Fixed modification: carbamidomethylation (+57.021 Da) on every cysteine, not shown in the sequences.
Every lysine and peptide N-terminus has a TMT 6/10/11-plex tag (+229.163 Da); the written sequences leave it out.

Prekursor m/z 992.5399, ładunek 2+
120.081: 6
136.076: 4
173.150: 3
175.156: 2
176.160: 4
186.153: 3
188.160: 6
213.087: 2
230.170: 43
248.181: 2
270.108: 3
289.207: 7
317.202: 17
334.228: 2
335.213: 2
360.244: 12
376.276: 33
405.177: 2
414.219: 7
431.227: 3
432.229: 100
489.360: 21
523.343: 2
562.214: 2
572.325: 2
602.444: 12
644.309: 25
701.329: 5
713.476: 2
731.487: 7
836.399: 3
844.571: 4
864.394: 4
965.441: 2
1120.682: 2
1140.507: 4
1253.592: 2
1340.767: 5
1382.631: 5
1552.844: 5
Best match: SDPDGYEFLEILK
Certainty: high
Alternatives: none found
Precursor error: +2.3 ppm
Explained intensity: 87%
Backbone bonds with an ion: 10 of 12
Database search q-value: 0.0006
Protein's organism: Mus musculus
Neutral mass: 1983.065 Da
Stretches of unproven order: P3-D4, E7-F8
Peak assignments: {"120.081": "immonium F", "136.076": "immonium Y", "213.087": "internal-DP", "230.170": "whole tag", "270.108": "internal-PDG", "289.207": "a1", "317.202": "b1", "376.276": "y1", "414.219": "b2-H2O", "432.229": "b2", "489.360": "y2", "562.214": "internal-PDGYE", "602.444": "y3", "644.309": "b4", "701.329": "b5", "713.476": "y4-H2O", "731.487": "y4", "836.399": "a6", "844.571": "y5", "864.394": "b6", "1120.682": "y7", "1140.507": "b8", "1253.592": "b9", "1340.767": "y9", "1382.631": "b10", "1552.844": "y11"}

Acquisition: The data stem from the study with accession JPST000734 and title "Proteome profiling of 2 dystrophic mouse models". The biological source of the sample is Mus musculus. Sample conditions: strain: C57BL/6 background; material: tibialis anterior muscle; health: mixed: healthy and Duchenne muscular dystrophy models; time: 80 weeks of age; multiplexed genotypes: wild type, mdx, mdx52 (3 mice each); fraction: IEF fraction 09. The protease here was trypsin. The measurements used Q Exactive as the mass spectrometer and HCD for fragmentation.